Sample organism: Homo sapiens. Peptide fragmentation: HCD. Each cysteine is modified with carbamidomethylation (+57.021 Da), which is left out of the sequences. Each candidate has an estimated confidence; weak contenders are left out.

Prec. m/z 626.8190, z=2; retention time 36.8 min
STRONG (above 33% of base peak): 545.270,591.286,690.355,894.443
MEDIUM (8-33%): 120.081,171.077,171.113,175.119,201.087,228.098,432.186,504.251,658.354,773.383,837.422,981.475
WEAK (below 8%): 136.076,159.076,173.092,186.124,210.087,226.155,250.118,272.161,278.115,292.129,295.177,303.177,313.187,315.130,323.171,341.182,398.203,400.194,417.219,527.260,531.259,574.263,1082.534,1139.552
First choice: LGTSGFVSSNQR (secure, 99%)
Monoisotopic mass: 1251.6208 Da | Precursor error: +2.1 ppm | Share of listed intensity explained: 77% | Cleavages seen: 11 of 11 | Observed mass: 1251.623 Da | Order not shown by the fragments: none
Fragment annotation:
* 175.119 = y1
* 303.177 = y2
* 417.219 = y3
* 504.251 = y4
* 591.286 = y5
* 690.355 = y6
* 837.422 = y7
* 894.443 = y8
* 981.475 = y9
* 1082.534 = y10
* 1139.552 = y11
* 171.113 = b2
* 272.161 = b3
* 400.194 = y3-NH3
* 574.263 = y5-NH3
* 341.182 = b4-H2O
* 398.203 = b5-H2O
* 545.270 = b6-H2O
* 159.076 = int(GT)
* 292.129 = int(SGF)
* 120.081 = immonium F